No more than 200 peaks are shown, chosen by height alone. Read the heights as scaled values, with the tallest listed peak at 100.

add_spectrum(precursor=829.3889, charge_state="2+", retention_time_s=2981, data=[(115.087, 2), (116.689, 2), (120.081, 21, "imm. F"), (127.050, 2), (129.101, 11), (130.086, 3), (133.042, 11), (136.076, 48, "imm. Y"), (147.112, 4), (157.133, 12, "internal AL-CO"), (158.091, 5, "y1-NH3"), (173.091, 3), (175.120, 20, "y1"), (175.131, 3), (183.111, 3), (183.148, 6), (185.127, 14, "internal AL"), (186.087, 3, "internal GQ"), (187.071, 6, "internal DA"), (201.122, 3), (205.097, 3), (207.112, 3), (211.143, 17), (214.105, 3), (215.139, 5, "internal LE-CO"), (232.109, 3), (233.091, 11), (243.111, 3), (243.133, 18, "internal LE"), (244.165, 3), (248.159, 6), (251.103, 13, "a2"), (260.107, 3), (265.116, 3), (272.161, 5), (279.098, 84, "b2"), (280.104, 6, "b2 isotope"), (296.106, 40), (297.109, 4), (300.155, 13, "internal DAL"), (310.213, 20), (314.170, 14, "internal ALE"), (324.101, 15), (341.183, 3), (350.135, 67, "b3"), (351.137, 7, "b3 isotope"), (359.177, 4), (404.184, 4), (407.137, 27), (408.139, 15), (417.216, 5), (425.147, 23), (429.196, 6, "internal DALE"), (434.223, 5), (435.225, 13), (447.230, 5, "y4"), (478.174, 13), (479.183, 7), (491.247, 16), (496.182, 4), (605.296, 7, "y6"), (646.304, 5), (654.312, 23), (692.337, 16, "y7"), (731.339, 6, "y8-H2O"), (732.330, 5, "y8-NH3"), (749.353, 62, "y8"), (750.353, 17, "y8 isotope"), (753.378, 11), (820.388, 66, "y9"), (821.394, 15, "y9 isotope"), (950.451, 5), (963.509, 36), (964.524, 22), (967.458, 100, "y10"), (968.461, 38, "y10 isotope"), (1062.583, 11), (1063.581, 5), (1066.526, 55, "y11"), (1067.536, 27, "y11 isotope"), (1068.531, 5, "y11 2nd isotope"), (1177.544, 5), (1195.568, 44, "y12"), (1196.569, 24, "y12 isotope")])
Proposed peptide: YDALEVFAGSGTSGQR
Estimated probability: 0.90
PTMs: none
Elemental formula: C71H108N20O26
Calculated monoisotopic mass: 1656.7744 Da
Mass error: -6.7 ppm
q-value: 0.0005
Species: Homo sapiens
Observed mass: 1656.763 Da
Stretches of unproven order: Y1-D2, G11-T12, S13-Q15
Another precursor seems to contribute: C[+57.0215]YTAVVPLVYGGETK (2+), giving y1 147.112, y2 248.159, b2 324.101, b3 425.147, y4 434.223, y5 491.247, b4 496.182, y6 654.312, y7 753.378, y9 963.509, y10 1062.583

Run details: Species: Homo sapiens. Sample conditions: material: skin, inner arm (sun-protected); extract: cellular fraction (NaCl/CHAPS). The enzyme used for digestion was trypsin. Instrument: LTQ Orbitrap Velos.